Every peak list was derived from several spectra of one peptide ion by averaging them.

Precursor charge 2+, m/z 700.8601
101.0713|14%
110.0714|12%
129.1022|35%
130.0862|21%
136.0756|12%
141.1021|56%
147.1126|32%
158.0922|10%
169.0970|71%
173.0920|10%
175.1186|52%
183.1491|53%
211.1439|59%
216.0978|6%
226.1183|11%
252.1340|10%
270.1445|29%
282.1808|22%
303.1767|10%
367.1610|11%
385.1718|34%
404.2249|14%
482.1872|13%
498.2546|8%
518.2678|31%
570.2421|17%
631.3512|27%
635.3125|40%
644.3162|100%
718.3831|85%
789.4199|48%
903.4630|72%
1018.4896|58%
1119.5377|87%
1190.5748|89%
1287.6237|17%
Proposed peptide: LPATDNASLNTQR
Reliability: high
Elemental formula: C57H97N19O22
Bonds covered: 12 of 12
Species: Escherichia coli
Residues whose order the peaks leave open: none
Marked peaks: imm(Q) = 101.07, int(PA-CO) = 141.10, y1-NH3 = 158.09, int(PA) = 169.10, int(AT) = 173.09, y1 = 175.12, a2 = 183.15, b2 = 211.14, int(NT) = 216.10, int(PAT-H2O) = 252.13, int(PAT) = 270.14, b3 = 282.18, y2 = 303.18, int(PATD) = 385.17, y3 = 404.22, b5 = 498.25, y4 = 518.27, int(PATDNA) = 570.24, y5 = 631.35, y12-H2O²⁺ = 635.31, y12²⁺ = 644.32, y6 = 718.38, y7 = 789.42, y8 = 903.46, y9 = 1018.49, y10 = 1119.54, y11 = 1190.57, y12 = 1287.62

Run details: Species of origin: Escherichia coli. The fragmentation method was HCD.